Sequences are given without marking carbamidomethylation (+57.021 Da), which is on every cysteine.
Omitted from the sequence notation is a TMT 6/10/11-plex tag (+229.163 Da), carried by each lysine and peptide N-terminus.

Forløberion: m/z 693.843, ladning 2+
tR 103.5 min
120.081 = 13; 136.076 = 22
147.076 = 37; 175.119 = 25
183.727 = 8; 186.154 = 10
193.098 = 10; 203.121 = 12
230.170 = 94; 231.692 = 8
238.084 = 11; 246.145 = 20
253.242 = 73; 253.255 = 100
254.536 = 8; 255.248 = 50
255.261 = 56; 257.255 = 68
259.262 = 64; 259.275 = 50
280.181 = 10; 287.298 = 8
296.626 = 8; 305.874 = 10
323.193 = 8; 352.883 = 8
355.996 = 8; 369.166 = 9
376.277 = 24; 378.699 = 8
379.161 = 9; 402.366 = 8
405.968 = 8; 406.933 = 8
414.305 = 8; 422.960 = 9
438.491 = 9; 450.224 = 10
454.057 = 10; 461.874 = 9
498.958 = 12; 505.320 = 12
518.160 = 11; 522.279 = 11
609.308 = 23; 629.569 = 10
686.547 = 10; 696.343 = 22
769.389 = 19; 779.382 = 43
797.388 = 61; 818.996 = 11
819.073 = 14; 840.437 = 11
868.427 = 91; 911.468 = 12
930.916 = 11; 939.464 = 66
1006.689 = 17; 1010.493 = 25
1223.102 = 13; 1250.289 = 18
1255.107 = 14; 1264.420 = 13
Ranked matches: {"YESSTAAAMVQ": "99%"}
PTMs: only the fixed ones
Cleavages seen: 9 of 10
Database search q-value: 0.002
Observed mass: 1385.671 Da
Interpreted peaks:
120.081 = 13 <unassigned>; 136.076 = 22 <immonium Y>
147.076 = 37 <y1+>; 175.119 = 25 <unassigned>
183.727 = 8 <unassigned>; 186.154 = 10 <unassigned>
193.098 = 10 <unassigned>; 203.121 = 12 <unassigned>
230.170 = 94 <whole tag>; 231.692 = 8 <unassigned>
238.084 = 11 <unassigned>; 246.145 = 20 <y2+>
253.242 = 73 <unassigned>; 253.255 = 100 <unassigned>
254.536 = 8 <unassigned>; 255.248 = 50 <unassigned>
255.261 = 56 <unassigned>; 257.255 = 68 <unassigned>
259.262 = 64 <unassigned>; 259.275 = 50 <unassigned>
280.181 = 10 <unassigned>; 287.298 = 8 <unassigned>
296.626 = 8 <unassigned>; 305.874 = 10 <unassigned>
323.193 = 8 <unassigned>; 352.883 = 8 <unassigned>
355.996 = 8 <unassigned>; 369.166 = 9 <unassigned>
376.277 = 24 <unassigned>; 378.699 = 8 <unassigned>
379.161 = 9 <unassigned>; 402.366 = 8 <unassigned>
405.968 = 8 <unassigned>; 406.933 = 8 <unassigned>
414.305 = 8 <unassigned>; 422.960 = 9 <unassigned>
438.491 = 9 <unassigned>; 450.224 = 10 <unassigned>
454.057 = 10 <unassigned>; 461.874 = 9 <unassigned>
498.958 = 12 <unassigned>; 505.320 = 12 <unassigned>
518.160 = 11 <unassigned>; 522.279 = 11 <b2+>
609.308 = 23 <b3+>; 629.569 = 10 <unassigned>
686.547 = 10 <unassigned>; 696.343 = 22 <b4+>
769.389 = 19 <a5+>; 779.382 = 43 <b5-H2O+>
797.388 = 61 <b5+>; 818.996 = 11 <unassigned>
819.073 = 14 <unassigned>; 840.437 = 11 <a6+>
868.427 = 91 <b6+>; 911.468 = 12 <a7+>
930.916 = 11 <unassigned>; 939.464 = 66 <b7+>
1006.689 = 17 <unassigned>; 1010.493 = 25 <b8+>
1223.102 = 13 <unassigned>; 1250.289 = 18 <unassigned>
1255.107 = 14 <unassigned>; 1264.420 = 13 <unassigned>

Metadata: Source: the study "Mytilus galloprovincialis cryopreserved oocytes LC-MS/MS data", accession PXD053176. The sample is from Mytilus galloprovincialis. Sample details: material: oocytes; multiplexed conditions: seawater control, DMSO 1.5 M, ethylene glycol 1.5 M, each cryoprotectant with flash freezing or monitored slow freezing; fraction: 2. Proteolysis was carried out with trypsin. MS used: LTQ Orbitrap Elite.